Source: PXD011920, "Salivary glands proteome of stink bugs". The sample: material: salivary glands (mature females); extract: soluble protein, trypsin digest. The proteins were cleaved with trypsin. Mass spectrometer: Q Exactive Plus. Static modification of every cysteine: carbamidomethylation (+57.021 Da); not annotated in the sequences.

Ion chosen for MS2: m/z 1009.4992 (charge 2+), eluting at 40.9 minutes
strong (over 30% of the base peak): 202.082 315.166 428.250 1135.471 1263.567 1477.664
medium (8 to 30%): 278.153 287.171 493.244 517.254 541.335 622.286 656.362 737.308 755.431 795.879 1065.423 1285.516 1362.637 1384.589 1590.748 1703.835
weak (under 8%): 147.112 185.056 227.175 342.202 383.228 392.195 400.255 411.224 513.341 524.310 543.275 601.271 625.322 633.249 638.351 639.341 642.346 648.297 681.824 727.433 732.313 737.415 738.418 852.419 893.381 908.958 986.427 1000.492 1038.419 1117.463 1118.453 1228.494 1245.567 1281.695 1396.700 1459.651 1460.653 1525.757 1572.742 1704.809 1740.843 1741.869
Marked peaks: 147.112: y1, 278.153: y2, 392.195: y3, 493.244: y4, 622.286: y5, 737.308: y6, 1038.419: y8, 1135.471: y9, 1263.567: y10, 1362.637: y11, 681.824: y11 2+, 1477.664: y12, 1590.748: y13, 795.879: y13 2+, 1703.835: y14, 852.419: y14 2+, 908.958: y15 2+, 202.082: b2, 315.166: b3, 428.250: b4, 541.335: b5, 656.362: b6, 755.431: b7, 1396.700: b12, 1525.757: b13, 1740.843: b15, 1117.463: y9-H2O, 1118.453: y9-NH3, 1245.567: y10-H2O, 1459.651: y12-H2O, 1572.742: y13-H2O, 185.056: b2-NH3, 411.224: b4-NH3, 524.310: b5-NH3, 638.351: b6-H2O, 737.415: b7-H2O, 287.171: a3, 400.255: a4, 513.341: a5, 727.433: a7, 1000.492: p-H2O 2+, 227.175: int II, 342.202: int ILD, 1460.653: y12-H2O 13C
First choice: SNIILDVKPWDDETNMK
Assignment confidence: 0.99
PTMs: none
Chemical formula: C88H140N22O30S
Intensity explained: 83%
Neutral mass: 2016.984 Da
Residues whose order the peaks leave open: S1-N2, W10-D11